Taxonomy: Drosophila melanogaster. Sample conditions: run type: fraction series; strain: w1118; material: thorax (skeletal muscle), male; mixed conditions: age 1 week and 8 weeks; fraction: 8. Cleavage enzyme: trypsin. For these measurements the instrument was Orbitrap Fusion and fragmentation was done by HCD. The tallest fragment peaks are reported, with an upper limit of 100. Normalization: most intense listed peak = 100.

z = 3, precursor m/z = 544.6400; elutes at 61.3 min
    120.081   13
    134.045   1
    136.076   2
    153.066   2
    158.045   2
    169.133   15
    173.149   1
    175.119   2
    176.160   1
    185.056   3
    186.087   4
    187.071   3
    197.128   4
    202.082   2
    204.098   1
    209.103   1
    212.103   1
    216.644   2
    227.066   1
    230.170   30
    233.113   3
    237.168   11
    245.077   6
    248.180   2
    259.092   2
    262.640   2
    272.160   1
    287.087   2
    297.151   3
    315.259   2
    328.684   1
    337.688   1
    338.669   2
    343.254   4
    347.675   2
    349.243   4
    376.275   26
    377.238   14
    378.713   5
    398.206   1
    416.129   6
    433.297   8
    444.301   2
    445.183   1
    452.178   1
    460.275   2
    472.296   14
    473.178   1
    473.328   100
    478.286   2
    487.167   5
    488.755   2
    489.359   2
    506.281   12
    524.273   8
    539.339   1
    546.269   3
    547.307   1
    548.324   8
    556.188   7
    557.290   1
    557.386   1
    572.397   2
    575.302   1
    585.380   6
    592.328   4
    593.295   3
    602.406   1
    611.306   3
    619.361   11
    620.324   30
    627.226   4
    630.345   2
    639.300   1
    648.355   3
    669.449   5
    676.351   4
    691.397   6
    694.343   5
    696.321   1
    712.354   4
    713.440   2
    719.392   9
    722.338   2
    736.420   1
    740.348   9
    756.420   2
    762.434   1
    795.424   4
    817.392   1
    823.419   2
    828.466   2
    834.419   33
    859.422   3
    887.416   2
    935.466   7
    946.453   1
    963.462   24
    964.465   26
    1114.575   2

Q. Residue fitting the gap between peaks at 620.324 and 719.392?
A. They sit 99.068 apart, and that matches valine (V) (residue mass 99.068).

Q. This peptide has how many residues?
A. 10 residues.

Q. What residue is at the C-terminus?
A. Lysine, i.e. K.

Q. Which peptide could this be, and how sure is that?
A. (tmt)-FENVDEPVPK(tmt) (prob. 99%)

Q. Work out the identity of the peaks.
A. 376.275 = y1; 473.328 = y2; 237.168 = y2 2+; 572.397 = y3; 669.449 = y4; 377.238 = b1; 506.281 = b2; 620.324 = b3; 719.392 = b4; 834.419 = b5; 963.462 = b6; 817.392 = b5-NH3; 349.243 = a1; 478.286 = a2; 592.328 = a3; 691.397 = a4; 935.466 = a6; 169.133 = internal PV-CO; 197.128 = internal PV; 227.066 = internal DE-H2O; 245.077 = internal DE; 120.081 = Imm-F; 230.170 = intact tag; 964.465 = b6 M+1

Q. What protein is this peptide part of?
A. Hermes, isoform A (hrm, Q7JWI7), residues 263 to 272.

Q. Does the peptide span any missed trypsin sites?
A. Count: 0.